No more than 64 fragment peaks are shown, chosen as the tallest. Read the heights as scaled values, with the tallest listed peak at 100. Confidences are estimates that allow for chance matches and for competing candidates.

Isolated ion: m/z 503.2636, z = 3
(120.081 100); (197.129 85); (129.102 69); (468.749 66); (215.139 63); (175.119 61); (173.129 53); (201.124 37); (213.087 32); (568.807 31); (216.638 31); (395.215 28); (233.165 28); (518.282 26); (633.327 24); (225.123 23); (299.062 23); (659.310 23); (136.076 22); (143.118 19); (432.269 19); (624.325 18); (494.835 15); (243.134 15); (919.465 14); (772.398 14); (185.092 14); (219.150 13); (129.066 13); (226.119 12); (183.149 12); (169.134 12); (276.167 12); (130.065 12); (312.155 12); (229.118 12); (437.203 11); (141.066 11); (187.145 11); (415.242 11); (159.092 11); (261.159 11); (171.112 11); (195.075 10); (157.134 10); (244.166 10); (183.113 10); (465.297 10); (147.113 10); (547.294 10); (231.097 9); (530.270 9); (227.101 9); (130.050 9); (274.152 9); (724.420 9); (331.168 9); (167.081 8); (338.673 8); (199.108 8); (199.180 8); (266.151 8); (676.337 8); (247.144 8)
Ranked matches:
1. ELETVFLEDTRR (confidence 99%)
Modifications: none | Formula: C65H106N18O23 | Calculated monoisotopic mass: 1506.7678 Da | Matched intensity: 61% | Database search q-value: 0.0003 | Neutral mass: 1506.769 Da
Fragment annotation:
(120.081 100) [imm F]; (197.129 85) [?]; (129.102 69) [?]; (468.749 66) [y7^2+]; (215.139 63) [a2]; (175.119 61) [y1]; (173.129 53) [TV-CO internal]; (201.124 37) [TV internal]; (213.087 32) [ET-H2O internal]; (568.807 31) [y9^2+]; (216.638 31) [y3^2+]; (395.215 28) [y6^2+]; (233.165 28) [FL-CO internal]; (518.282 26) [y8^2+]; (633.327 24) [y10^2+]; (225.123 23) [b2-H2O]; (299.062 23) [?]; (659.310 23) [y5-NH3]; (136.076 22) [?]; (143.118 19) [?]; (432.269 19) [y3]; (624.325 18) [y10-H2O^2+]; (494.835 15) [?]; (243.134 15) [b2]; (919.465 14) [y7-NH3]; (772.398 14) [y6-NH3]; (185.092 14) [?]; (219.150 13) [VF-CO internal]; (129.066 13) [?]; (226.119 12) [?]; (183.149 12) [?]; (169.134 12) [?]; (276.167 12) [?]; (130.065 12) [?]; (312.155 12) [?]; (229.118 12) [?]; (437.203 11) [?]; (141.066 11) [?]; (187.145 11) [?]; (415.242 11) [y3-NH3]; (159.092 11) [?]; (261.159 11) [FL internal]; (171.112 11) [?]; (195.075 10) [?]; (157.134 10) [?]; (244.166 10) [?]; (183.113 10) [TV-H2O internal]; (465.297 10) [?]; (147.113 10) [?]; (547.294 10) [y4]; (231.097 9) [ET internal]; (530.270 9) [y4-NH3]; (227.101 9) [?]; (130.050 9) [?]; (274.152 9) [y4^2+]; (724.420 9) [?]; (331.168 9) [?]; (167.081 8) [?]; (338.673 8) [y5^2+]; (199.108 8) [?]; (199.180 8) [?]; (266.151 8) [?]; (676.337 8) [y5]; (247.144 8) [VF internal]

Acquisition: The sample: organism: Alternaria alternata; material: resting conidia. The proteins were cleaved with trypsin. Mass spectrometer used: Q Exactive.